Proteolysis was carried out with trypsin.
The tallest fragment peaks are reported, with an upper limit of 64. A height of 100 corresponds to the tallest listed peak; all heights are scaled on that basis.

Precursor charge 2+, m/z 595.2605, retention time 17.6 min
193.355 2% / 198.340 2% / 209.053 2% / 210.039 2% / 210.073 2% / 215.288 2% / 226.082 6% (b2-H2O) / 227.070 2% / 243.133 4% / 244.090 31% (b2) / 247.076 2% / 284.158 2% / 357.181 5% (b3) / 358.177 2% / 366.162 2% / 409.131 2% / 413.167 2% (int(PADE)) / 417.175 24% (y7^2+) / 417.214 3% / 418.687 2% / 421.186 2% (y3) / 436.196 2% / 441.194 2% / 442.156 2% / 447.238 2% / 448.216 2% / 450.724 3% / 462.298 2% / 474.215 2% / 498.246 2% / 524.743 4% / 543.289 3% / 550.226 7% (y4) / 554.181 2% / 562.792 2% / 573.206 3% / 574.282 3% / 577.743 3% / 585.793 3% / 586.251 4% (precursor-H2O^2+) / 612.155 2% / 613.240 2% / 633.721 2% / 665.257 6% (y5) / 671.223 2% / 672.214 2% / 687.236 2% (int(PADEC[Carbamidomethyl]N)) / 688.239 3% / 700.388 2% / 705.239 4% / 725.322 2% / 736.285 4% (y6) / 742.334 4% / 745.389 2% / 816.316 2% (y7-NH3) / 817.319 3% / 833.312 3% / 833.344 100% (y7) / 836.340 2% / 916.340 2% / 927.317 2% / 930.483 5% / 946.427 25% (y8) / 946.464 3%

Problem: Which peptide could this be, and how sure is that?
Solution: DQLPADEC[Carbamidomethyl]NK 0.99

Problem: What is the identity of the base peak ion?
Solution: Peak at m/z 833.344, assigned y7: the last 7 residues (PADECNK), charge 1+.